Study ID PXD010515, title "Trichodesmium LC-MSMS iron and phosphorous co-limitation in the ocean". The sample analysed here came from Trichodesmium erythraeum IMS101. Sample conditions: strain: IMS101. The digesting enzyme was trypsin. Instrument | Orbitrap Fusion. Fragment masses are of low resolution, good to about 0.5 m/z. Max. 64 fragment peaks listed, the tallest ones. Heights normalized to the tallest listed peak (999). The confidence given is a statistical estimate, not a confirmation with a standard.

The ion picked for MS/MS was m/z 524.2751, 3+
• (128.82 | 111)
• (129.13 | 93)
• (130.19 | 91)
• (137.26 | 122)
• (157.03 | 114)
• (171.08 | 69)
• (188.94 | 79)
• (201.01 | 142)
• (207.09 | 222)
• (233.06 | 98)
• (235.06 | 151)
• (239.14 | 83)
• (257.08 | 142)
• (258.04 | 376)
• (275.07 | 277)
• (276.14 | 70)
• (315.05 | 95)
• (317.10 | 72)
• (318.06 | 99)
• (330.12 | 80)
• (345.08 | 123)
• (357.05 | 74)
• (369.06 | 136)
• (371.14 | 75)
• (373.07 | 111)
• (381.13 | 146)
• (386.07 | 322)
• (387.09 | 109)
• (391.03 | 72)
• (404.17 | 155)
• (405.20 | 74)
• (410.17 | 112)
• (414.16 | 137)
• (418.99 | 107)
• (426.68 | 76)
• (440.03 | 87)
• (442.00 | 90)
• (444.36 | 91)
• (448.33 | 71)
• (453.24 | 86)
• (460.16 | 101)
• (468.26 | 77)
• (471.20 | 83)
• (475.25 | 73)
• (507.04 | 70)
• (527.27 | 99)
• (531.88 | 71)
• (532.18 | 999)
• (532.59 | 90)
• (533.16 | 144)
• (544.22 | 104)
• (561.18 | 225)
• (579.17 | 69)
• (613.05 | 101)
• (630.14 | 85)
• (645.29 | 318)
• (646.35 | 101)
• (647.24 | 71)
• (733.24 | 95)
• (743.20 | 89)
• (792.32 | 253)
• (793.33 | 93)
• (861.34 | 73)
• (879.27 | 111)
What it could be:
* TSGVFSLSFLGAEQK: very high
Modified residues: none
Formula: C71H111N17O23
Theoretical neutral mass: 1569.8039 Da
Error: -0.3 ppm
Intensity explained: 47%
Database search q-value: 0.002
Taxon: Trichodesmium erythraeum
Measured neutral mass: 1569.803 Da
Assignments:
• (128.82 | 111) (?)
• (129.13 | 93) (?)
• (130.19 | 91) (?)
• (137.26 | 122) (?)
• (157.03 | 114) (?)
• (171.08 | 69) (b2-H2O)
• (188.94 | 79) (b2)
• (201.01 | 142) (?)
• (207.09 | 222) (?)
• (233.06 | 98) (?)
• (235.06 | 151) (?)
• (239.14 | 83) (?)
• (257.08 | 142) (y2-H2O)
• (258.04 | 376) (y2-NH3)
• (275.07 | 277) (y2)
• (276.14 | 70) (?)
• (315.05 | 95) (?)
• (317.10 | 72) (a4)
• (318.06 | 99) (?)
• (330.12 | 80) (?)
• (345.08 | 123) (b4)
• (357.05 | 74) (?)
• (369.06 | 136) (?)
• (371.14 | 75) (?)
• (373.07 | 111) (?)
• (381.13 | 146) (b8-H2O^2)
• (386.07 | 322) (y3-H2O)
• (387.09 | 109) (?)
• (391.03 | 72) (?)
• (404.17 | 155) (y3)
• (405.20 | 74) (?)
• (410.17 | 112) (?)
• (414.16 | 137) (?)
• (418.99 | 107) (?)
• (426.68 | 76) (?)
• (440.03 | 87) (?)
• (442.00 | 90) (?)
• (444.36 | 91) (?)
• (448.33 | 71) (?)
• (453.24 | 86) (?)
• (460.16 | 101) (?)
• (468.26 | 77) (?)
• (471.20 | 83) (?)
• (475.25 | 73) (y4)
• (507.04 | 70) (?)
• (527.27 | 99) (?)
• (531.88 | 71) (?)
• (532.18 | 999) (y5)
• (532.59 | 90) (?)
• (533.16 | 144) (?)
• (544.22 | 104) (?)
• (561.18 | 225) (b6-H2O)
• (579.17 | 69) (b6)
• (613.05 | 101) (?)
• (630.14 | 85) (?)
• (645.29 | 318) (y6)
• (646.35 | 101) (y6 13C)
• (647.24 | 71) (?)
• (733.24 | 95) (?)
• (743.20 | 89) (?)
• (792.32 | 253) (y7)
• (793.33 | 93) (y7 13C)
• (861.34 | 73) (y8-H2O)
• (879.27 | 111) (?)